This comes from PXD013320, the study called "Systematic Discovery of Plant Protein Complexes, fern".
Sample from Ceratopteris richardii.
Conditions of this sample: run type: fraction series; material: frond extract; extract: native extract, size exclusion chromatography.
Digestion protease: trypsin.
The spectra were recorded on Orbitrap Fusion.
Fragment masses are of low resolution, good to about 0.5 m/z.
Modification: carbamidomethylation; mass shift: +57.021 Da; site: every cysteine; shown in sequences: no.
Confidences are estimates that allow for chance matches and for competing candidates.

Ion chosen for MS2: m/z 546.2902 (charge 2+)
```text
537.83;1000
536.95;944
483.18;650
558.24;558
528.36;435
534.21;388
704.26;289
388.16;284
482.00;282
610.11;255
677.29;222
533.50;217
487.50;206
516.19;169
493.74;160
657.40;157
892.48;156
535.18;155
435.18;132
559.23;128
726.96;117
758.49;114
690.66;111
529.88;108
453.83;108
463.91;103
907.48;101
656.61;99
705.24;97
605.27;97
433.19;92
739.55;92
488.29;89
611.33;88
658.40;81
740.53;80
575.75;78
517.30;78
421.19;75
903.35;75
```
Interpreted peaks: y4+ at 388.16, b4+ at 435.18, b5-H2O+ at 516.19, b5-H2O+ iso1 at 517.30, b5+ at 534.21, b5+ iso1 at 535.18, precursor-H2O++ at 536.95, y6+ at 558.24, y6+ iso1 at 559.23, b6+ at 605.27, y7+ at 657.40, y7+ iso1 at 658.40, b7+ at 704.26, b7+ iso1 at 705.24, y8+ at 758.49
Match: GFETVAVPSGK, secure
Monoisotopic mass: 1090.5659 Da
Precursor error: -0.0 ppm
Intensity explained: 42%
Cleavages seen: 5 of 10
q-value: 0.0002
Protein: Peroxiredoxin (KP509_22G078700, A0A8T2S9W5)
Protein's organism: Ceratopteris richardii
Measured neutral mass: 1090.566 Da